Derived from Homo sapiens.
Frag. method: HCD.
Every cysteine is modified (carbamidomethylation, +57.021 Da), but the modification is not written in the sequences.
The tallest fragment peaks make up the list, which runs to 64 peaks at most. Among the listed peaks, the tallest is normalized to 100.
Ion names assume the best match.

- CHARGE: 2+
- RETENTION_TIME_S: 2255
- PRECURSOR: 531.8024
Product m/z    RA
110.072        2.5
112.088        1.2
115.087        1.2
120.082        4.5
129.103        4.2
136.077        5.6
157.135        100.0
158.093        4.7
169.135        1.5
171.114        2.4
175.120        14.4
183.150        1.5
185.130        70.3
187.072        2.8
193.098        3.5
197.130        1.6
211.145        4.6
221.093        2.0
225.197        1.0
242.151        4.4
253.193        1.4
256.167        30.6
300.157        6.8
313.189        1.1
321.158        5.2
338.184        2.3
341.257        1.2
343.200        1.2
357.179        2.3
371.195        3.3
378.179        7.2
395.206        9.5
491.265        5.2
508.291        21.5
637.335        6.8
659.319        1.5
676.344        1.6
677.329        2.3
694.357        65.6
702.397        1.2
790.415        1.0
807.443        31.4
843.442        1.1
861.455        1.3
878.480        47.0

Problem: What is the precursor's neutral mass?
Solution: That works out to 1061.590 Da: (m/z − 1.00728) × 2.

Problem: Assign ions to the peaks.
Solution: 112.088 imm(R-17) | 136.077 imm(Y) | 157.135 a2 | 158.093 y1-17 | 171.114 internal LG | 175.120 y1 | 185.130 b2 | 187.072 internal GE | 193.098 internal GY-28 | 221.093 internal GY | 242.151 internal ALG | 256.167 b3 | 300.157 internal LGE | 321.158 y2-17 | 338.184 y2 | 357.179 internal GELG | 371.195 internal ALGE | 378.179 y3-17 | 395.206 y3 | 491.265 y4-17 | 508.291 y4 | 637.335 y5 | 676.344 y6-18 | 677.329 y6-17 | 694.357 y6 | 790.415 y7-17 | 807.443 y7 | 861.455 y8-17 | 878.480 y8

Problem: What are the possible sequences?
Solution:
* ALALGELGYR, 99%

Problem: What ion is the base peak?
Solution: Ion a2 is the peak at m/z 157.135: the first 2 residues (AL), charge 1+, minus CO.

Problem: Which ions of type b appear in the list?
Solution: b2 and b3.